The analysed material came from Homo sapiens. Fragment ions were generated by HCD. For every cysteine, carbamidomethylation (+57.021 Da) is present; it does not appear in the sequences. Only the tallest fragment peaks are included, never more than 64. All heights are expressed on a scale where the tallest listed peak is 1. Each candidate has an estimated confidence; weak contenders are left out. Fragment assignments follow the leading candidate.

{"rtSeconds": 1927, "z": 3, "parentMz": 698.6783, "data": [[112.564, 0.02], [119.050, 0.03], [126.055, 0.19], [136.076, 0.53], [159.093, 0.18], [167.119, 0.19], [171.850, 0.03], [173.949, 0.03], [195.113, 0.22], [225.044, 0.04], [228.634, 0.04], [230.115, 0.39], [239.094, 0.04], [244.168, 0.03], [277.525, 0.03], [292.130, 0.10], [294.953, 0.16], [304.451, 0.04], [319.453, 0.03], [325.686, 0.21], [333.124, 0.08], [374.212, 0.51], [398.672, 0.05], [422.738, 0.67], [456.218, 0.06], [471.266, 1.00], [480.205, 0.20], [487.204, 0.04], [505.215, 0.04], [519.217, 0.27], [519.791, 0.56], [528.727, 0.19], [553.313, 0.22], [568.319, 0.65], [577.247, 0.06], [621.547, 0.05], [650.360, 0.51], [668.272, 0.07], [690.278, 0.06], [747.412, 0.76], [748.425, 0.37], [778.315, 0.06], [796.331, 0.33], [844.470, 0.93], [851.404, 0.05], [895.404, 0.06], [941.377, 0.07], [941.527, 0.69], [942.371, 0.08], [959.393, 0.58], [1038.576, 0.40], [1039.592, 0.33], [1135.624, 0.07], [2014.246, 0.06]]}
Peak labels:
228.634 → y4^2
553.313 → y5
650.360 → y6
325.686 → y6^2
747.412 → y7
374.212 → y7^2
844.470 → y8
422.738 → y8^2
941.527 → y9
471.266 → y9^2
1038.576 → y10
519.791 → y10^2
1135.624 → y11
568.319 → y11^2
333.124 → b3
668.272 → b6
796.331 → b7
959.393 → b8
778.315 → b7-H2O
941.377 → b8-H2O
942.371 → b8-NH3
167.119 → internal PP-CO
195.113 → internal PP
230.115 → internal QT
292.130 → internal YQ
136.076 → Y immonium
Proposed peptide: M[+15.9949]GQTAYQYPPPPPPPPPSR, 0.99
Modified residues: oxidation on M1; Elemental formula: C96H140N24O27S; Precursor error: +4.3 ppm; Share of listed intensity explained: 78%; Bond coverage: 11 of 18; Taxon: Homo sapiens; Order not fixed by the main ion series: M1-Q3, T4-Y6, P16-R19